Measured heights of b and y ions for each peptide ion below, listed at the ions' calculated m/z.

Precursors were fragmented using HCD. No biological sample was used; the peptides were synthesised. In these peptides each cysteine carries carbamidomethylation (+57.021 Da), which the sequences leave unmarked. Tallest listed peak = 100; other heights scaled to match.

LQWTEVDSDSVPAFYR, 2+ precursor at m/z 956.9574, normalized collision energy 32
mz=175.119 abundance=26 annotation=y1
mz=242.150 abundance=70 annotation=b2
mz=338.182 abundance=9 annotation=y2
mz=428.229 abundance=10 annotation=b3
mz=485.251 abundance=8 annotation=y3
mz=529.277 abundance=9 annotation=b4
mz=653.341 abundance=100 annotation=y5
mz=658.320 abundance=6 annotation=b5
mz=752.409 abundance=16 annotation=y6
mz=757.388 abundance=5 annotation=b6
mz=839.441 abundance=36 annotation=y7
mz=954.468 abundance=10 annotation=y8
mz=1041.500 abundance=45 annotation=y9
mz=1156.527 abundance=70 annotation=y10
mz=1255.595 abundance=41 annotation=y11
mz=1384.638 abundance=30 annotation=y12
mz=1485.686 abundance=33 annotation=y13
mz=1671.765 abundance=26 annotation=y14

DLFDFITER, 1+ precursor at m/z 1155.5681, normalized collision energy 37
mz=175.119 abundance=59 annotation=y1
mz=229.118 abundance=62 annotation=b2
mz=304.162 abundance=11 annotation=y2
mz=376.187 abundance=37 annotation=b3
mz=405.209 abundance=10 annotation=y3
mz=491.214 abundance=61 annotation=b4
mz=518.293 abundance=8 annotation=y4
mz=638.282 abundance=14 annotation=b5
mz=665.362 abundance=100 annotation=y5
mz=780.389 abundance=7 annotation=y6
mz=927.457 abundance=2 annotation=y7
mz=1040.541 abundance=27 annotation=y8

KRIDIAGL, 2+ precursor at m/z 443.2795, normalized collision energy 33
mz=132.102 abundance=77 annotation=y1
mz=189.123 abundance=100 annotation=y2
mz=257.161 abundance=23 annotation=b4++
mz=260.160 abundance=8 annotation=y3
mz=285.203 abundance=4 annotation=b2
mz=313.703 abundance=11 annotation=b5++
mz=349.221 abundance=5 annotation=b6++
mz=398.287 abundance=3 annotation=b3
mz=513.314 abundance=98 annotation=b4
mz=626.398 abundance=63 annotation=b5
mz=697.436 abundance=88 annotation=b6
mz=754.457 abundance=64 annotation=b7

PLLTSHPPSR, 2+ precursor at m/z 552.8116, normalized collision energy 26
mz=175.119 abundance=11 annotation=y1
mz=211.144 abundance=49 annotation=b2
mz=324.228 abundance=24 annotation=b3
mz=359.204 abundance=5 annotation=y3
mz=391.201 abundance=3 annotation=y7++
mz=425.276 abundance=8 annotation=b4
mz=447.743 abundance=54 annotation=y8++
mz=456.257 abundance=100 annotation=y4
mz=504.285 abundance=25 annotation=y9++
mz=512.308 abundance=4 annotation=b5
mz=593.315 abundance=28 annotation=y5
mz=649.367 abundance=43 annotation=b6
mz=680.347 abundance=32 annotation=y6
mz=781.395 abundance=71 annotation=y7
mz=894.479 abundance=59 annotation=y8
mz=1007.563 abundance=11 annotation=y9

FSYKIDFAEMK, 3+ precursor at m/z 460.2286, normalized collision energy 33
mz=147.113 abundance=81 annotation=y1
mz=235.108 abundance=27 annotation=b2
mz=278.153 abundance=88 annotation=y2
mz=313.154 abundance=3 annotation=y5++
mz=377.692 abundance=2 annotation=b6++
mz=407.196 abundance=20 annotation=y3
mz=478.233 abundance=38 annotation=y4
mz=491.257 abundance=56 annotation=y8++
mz=526.266 abundance=4 annotation=b4
mz=572.789 abundance=13 annotation=y9++
mz=616.305 abundance=41 annotation=y10++
mz=625.301 abundance=44 annotation=y5
mz=639.350 abundance=5 annotation=b5
mz=740.328 abundance=68 annotation=y6
mz=754.377 abundance=12 annotation=b6
mz=853.412 abundance=100 annotation=y7
mz=901.445 abundance=3 annotation=b7
mz=981.507 abundance=35 annotation=y8

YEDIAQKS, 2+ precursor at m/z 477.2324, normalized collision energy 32
mz=106.050 abundance=17 annotation=y1
mz=234.145 abundance=79 annotation=y2
mz=293.113 abundance=75 annotation=b2
mz=362.203 abundance=17 annotation=y3
mz=408.140 abundance=75 annotation=b3
mz=433.241 abundance=58 annotation=y4
mz=546.325 abundance=25 annotation=y5
mz=661.352 abundance=100 annotation=y6
mz=790.394 abundance=62 annotation=y7

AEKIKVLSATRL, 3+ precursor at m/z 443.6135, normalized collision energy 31
mz=201.087 abundance=14 annotation=b2
mz=274.164 abundance=2 annotation=y5++
mz=285.684 abundance=1 annotation=b5++
mz=288.203 abundance=2 annotation=y2
mz=329.182 abundance=5 annotation=b3
mz=330.706 abundance=2 annotation=y6++
mz=335.218 abundance=8 annotation=b6++
mz=389.251 abundance=10 annotation=y3
mz=391.760 abundance=4 annotation=b7++
mz=442.266 abundance=14 annotation=b4
mz=444.287 abundance=14 annotation=y8++
mz=460.288 abundance=23 annotation=y4
mz=500.829 abundance=5 annotation=y9++
mz=547.320 abundance=100 annotation=y5
mz=564.877 abundance=21 annotation=y10++
mz=570.361 abundance=4 annotation=b5
mz=629.398 abundance=7 annotation=y11++
mz=660.404 abundance=40 annotation=y6
mz=669.429 abundance=7 annotation=b6
mz=759.472 abundance=20 annotation=y7
mz=887.567 abundance=11 annotation=y8
mz=1000.651 abundance=4 annotation=y9

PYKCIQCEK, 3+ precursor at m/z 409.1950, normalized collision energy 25
mz=147.113 abundance=21 annotation=y1
mz=261.123 abundance=9 annotation=b2
mz=275.128 abundance=4 annotation=b4++
mz=436.186 abundance=20 annotation=y3
mz=483.231 abundance=34 annotation=y7++
mz=540.236 abundance=4 annotation=b8++
mz=549.249 abundance=17 annotation=b4
mz=564.245 abundance=18 annotation=y4
mz=564.762 abundance=100 annotation=y8++
mz=677.329 abundance=8 annotation=y5
mz=837.359 abundance=29 annotation=y6

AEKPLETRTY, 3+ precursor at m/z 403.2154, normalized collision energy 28
mz=182.081 abundance=9 annotation=y1
mz=201.087 abundance=19 annotation=b2
mz=270.642 abundance=2 annotation=y4++
mz=283.129 abundance=5 annotation=y2
mz=329.182 abundance=2 annotation=b3
mz=334.684 abundance=1 annotation=b6++
mz=385.208 abundance=2 annotation=b7++
mz=426.235 abundance=5 annotation=b4
mz=439.230 abundance=12 annotation=y3
mz=440.232 abundance=53 annotation=y7++
mz=463.259 abundance=3 annotation=b8++
mz=504.280 abundance=65 annotation=y8++
mz=513.783 abundance=2 annotation=b9++
mz=539.319 abundance=13 annotation=b5
mz=540.278 abundance=87 annotation=y4
mz=568.801 abundance=21 annotation=y9++
mz=668.361 abundance=3 annotation=b6
mz=669.320 abundance=58 annotation=y5
mz=782.404 abundance=17 annotation=y6
mz=879.457 abundance=100 annotation=y7

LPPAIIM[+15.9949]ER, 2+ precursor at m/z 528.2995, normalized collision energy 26
mz=211.144 abundance=27 annotation=b2
mz=308.197 abundance=1 annotation=b3
mz=379.234 abundance=2 annotation=b4
mz=423.231 abundance=20 annotation=y7++
mz=471.758 abundance=100 annotation=y8++
mz=492.318 abundance=2 annotation=b5
mz=564.281 abundance=4 annotation=y4
mz=677.365 abundance=4 annotation=y5
mz=748.402 abundance=5 annotation=y6
mz=845.455 abundance=92 annotation=y7
mz=942.508 abundance=2 annotation=y8

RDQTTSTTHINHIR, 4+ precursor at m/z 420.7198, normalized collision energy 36
mz=175.119 abundance=43 annotation=y1
mz=200.601 abundance=2 annotation=b3++
mz=213.135 abundance=3 annotation=y3++
mz=272.135 abundance=94 annotation=b2
mz=288.203 abundance=20 annotation=y2
mz=326.698 abundance=3 annotation=y5++
mz=381.191 abundance=2 annotation=b10+++
mz=395.228 abundance=57 annotation=y6++
mz=400.194 abundance=67 annotation=b3
mz=419.206 abundance=2 annotation=b11+++
mz=425.262 abundance=25 annotation=y3
mz=445.751 abundance=21 annotation=y7++
mz=496.275 abundance=12 annotation=y8++
mz=501.242 abundance=25 annotation=b4
mz=539.305 abundance=100 annotation=y4
mz=539.791 abundance=26 annotation=y9++
mz=590.315 abundance=2 annotation=y10++
mz=602.289 abundance=2 annotation=b5
mz=652.389 abundance=96 annotation=y5
mz=789.448 abundance=39 annotation=y6
mz=890.495 abundance=18 annotation=y7
mz=991.543 abundance=2 annotation=y8

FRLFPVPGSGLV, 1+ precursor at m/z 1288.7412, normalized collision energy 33
mz=304.177 abundance=8 annotation=b2
mz=417.261 abundance=6 annotation=b3
mz=529.298 abundance=100 annotation=y6
mz=564.329 abundance=10 annotation=b4
mz=661.382 abundance=3 annotation=b5
mz=725.419 abundance=17 annotation=y8
mz=760.450 abundance=11 annotation=b6
mz=872.488 abundance=6 annotation=y9
mz=1001.557 abundance=4 annotation=b9
mz=1058.578 abundance=2 annotation=b10
mz=1141.673 abundance=5 annotation=y11
mz=1171.662 abundance=8 annotation=b11

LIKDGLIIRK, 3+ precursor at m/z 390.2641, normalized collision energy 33
mz=147.113 abundance=16 annotation=y1
mz=208.653 abundance=3 annotation=y3++
mz=227.175 abundance=8 annotation=b2
mz=265.195 abundance=13 annotation=y4++
mz=303.214 abundance=15 annotation=y2
mz=321.737 abundance=1 annotation=y5++
mz=350.247 abundance=5 annotation=y6++
mz=355.270 abundance=10 annotation=b3
mz=407.761 abundance=4 annotation=y7++
mz=416.298 abundance=100 annotation=y3
mz=470.297 abundance=7 annotation=b4
mz=527.319 abundance=28 annotation=b5
mz=529.382 abundance=85 annotation=y4
mz=640.403 abundance=16 annotation=b6
mz=642.466 abundance=4 annotation=y5
mz=699.488 abundance=20 annotation=y6
mz=814.515 abundance=34 annotation=y7